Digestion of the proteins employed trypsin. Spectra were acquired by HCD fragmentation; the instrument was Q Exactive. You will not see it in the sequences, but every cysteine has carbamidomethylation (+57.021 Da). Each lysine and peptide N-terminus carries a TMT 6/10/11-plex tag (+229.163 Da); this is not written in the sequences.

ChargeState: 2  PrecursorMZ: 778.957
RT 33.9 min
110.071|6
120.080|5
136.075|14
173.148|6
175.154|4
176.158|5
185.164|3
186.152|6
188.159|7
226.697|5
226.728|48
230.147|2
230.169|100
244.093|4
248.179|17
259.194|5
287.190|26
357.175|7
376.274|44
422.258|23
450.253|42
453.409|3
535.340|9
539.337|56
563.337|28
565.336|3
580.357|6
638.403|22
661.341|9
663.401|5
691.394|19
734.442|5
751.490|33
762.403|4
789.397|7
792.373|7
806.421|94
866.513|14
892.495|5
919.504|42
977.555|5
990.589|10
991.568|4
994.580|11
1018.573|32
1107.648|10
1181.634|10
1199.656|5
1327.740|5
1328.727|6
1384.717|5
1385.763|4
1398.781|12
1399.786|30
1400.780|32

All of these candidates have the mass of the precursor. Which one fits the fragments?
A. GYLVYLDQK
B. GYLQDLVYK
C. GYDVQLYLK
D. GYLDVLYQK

Candidate B. b and y ions matched in the spectrum: 7 for A, 15 for B, 5 for C and 7 for D.

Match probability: 99%
Fragment assignments:
immonium Y	136.075
tag ion	230.169
int(QD)	244.093
a1	259.194
b1	287.190
int(LQD)	357.175
y1	376.274
a2	422.258
b2	450.253
a3	535.340
y2	539.337
b3	563.337
y3	638.403
a4	663.401
b4	691.394
y4	751.490
b5-NH3	789.397
b5	806.421
y5	866.513
b6	919.504
y6-NH3	977.555
a7	990.589
y6	994.580
b7	1018.573
y7	1107.648
b8	1181.634